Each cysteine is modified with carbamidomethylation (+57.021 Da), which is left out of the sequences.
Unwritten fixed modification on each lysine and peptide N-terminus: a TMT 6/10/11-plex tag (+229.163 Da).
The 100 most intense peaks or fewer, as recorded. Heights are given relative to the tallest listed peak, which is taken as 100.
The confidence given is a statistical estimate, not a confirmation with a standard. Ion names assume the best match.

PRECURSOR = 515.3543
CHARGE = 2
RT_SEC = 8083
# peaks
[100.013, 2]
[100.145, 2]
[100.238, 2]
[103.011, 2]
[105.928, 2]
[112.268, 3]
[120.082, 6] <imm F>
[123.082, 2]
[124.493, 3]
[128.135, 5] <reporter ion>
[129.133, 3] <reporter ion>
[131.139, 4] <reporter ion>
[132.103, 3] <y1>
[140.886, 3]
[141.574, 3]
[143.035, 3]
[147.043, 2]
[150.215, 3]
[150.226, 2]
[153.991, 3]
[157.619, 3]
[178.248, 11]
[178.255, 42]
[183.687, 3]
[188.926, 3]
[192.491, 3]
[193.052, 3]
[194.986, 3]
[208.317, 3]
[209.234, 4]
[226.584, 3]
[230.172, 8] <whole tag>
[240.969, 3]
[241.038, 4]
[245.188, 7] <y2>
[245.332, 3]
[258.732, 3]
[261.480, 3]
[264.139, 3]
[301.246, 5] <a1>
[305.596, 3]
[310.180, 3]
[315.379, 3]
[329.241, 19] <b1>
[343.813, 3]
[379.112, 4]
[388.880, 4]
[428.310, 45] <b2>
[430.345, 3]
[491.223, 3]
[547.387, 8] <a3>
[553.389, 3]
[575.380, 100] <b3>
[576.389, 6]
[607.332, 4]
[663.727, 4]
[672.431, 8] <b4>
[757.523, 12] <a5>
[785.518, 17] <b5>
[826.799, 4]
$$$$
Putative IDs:
#1 VVFPLLL	confident
Elemental formula: C50[13C]4H89N8[15N]O10
Error: +10.0 ppm
Share of listed intensity explained: 58%
Order taken from the database: none

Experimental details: This one is from Desulfitobacterium hafniense DCB-2. Sample conditions: strain: DCB-2; material: cells; extract: OFF-Gel peptide fraction; fraction: 06. Cleavage enzyme: trypsin. Acquired on Orbitrap Fusion Lumos with HCD.